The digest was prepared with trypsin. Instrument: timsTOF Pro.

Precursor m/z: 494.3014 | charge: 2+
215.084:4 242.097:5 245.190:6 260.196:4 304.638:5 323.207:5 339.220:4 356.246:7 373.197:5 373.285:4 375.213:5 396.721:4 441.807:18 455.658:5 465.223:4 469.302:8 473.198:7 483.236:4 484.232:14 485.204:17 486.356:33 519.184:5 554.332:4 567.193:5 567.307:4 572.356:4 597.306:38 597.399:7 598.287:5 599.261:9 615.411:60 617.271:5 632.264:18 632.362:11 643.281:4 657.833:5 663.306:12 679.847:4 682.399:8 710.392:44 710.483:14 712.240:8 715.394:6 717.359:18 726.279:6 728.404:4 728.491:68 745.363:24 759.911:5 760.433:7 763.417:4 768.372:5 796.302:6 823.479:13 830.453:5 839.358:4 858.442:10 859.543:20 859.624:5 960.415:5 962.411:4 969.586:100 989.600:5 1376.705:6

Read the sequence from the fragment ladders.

The uncharged mass of the precursor at m/z 494.3014 (2+) is 986.588 Da.

Take water plus a proton (19.018) as the start and read the y series from the C-terminus:
y2 260.196: +241.178 = a gap, perhaps K + L/I
y3 373.285: +113.089 = L/I
y4 486.356: +113.071 = L/I
y5 615.411: +129.055 = E
y6 728.491: +113.080 = L/I
y7 859.543: +131.052 = M
Between the last y ion and the whole peptide (MH+): 128.05 = Q

b series, N-terminal residue first, counted from a proton (1.007):
b? 373.197: +372.190 = an unassigned stretch
b? 728.404: +355.207 = an unassigned stretch
Last b ion to MH+ minus water: 241.18 = a gap, perhaps K + L/I

What the steps support is QMLELL{241.178}; they leave the rest open. L is written for L/I.

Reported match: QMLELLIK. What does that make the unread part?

Gap 241.178 -> IK (241.179)
Whole peptide: calculated 986.583 Da, measured 986.588.

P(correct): 0.99
Peak labels: y(2) (260.20) | y(3) (373.29) | y(4) (486.36) | y(5) (615.41) | y(6) (728.49) | y(7) (859.54) | b(3) (373.20) | b(6) (728.40) | y(5)-H2O (597.40) | y(6)-H2O (710.48) | b(2)-H2O (242.10) | b(4)-H2O (484.23) | b(4)-NH3 (485.20) | b(5)-H2O (597.31) | b(5)-NH3 (598.29) | b(6)-H2O (710.39) | b(7)-H2O (823.48) | int(LELL) (469.30)